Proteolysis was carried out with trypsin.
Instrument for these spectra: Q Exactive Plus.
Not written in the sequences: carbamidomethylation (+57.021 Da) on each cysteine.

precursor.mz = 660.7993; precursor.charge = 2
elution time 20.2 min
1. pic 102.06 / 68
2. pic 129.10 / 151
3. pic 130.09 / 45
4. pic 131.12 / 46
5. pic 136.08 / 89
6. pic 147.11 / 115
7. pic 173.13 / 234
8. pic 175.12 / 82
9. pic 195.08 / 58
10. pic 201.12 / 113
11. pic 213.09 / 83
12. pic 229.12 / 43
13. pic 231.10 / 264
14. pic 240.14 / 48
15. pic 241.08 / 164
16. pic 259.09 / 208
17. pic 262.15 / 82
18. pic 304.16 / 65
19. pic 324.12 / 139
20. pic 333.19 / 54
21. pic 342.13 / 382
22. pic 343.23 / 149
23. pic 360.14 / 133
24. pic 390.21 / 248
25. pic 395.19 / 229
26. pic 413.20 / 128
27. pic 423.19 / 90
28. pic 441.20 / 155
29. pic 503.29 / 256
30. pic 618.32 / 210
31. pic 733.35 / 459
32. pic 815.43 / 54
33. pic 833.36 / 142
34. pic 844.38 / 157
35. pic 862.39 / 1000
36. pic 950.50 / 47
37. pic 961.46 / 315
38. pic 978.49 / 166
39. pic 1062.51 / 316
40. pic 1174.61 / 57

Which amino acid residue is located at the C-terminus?
Arginine, i.e. R.

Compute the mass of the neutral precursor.
From (m/z − 1.00728) × 2 we get 1319.584 Da.

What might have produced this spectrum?
1) EETVEDDLGASR - 99%

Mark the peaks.
| m/z | ion |
|---|---|
| 862.39 | y8 |
| 733.35 | y7 |
| 342.13 | b3-H2O |
| 1062.51 | y10 |
| 961.46 | y9 |
| 231.10 | a2 |
| 503.29 | y5 |
| 390.21 | y4 |
| 173.13 | int. TV-CO |
| 618.32 | y6 |
| 259.09 | b2 |
| 241.08 | b2-H2O |
| 844.38 | y8-H2O |
| 441.20 | b4-H2O |
| 360.14 | b3 |
| 201.12 | int. TV |
| 423.19 | y8-NH3 2+ |
| 175.12 | y1 |
| 262.15 | y2 |
| 102.06 | a1 |
| 333.19 | y3 |
| 229.12 | int. VE |

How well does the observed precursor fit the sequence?
Calculated m/z: 660.7993; error: 0.0 ppm.

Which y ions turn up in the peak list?
y1, y2, y3, y4, y5, y6, y7, y8, y9 and y10.

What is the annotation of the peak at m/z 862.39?
The peak at m/z 862.39 is the ion y8, which here means the last 8 residues (EDDLGASR), charge 1+.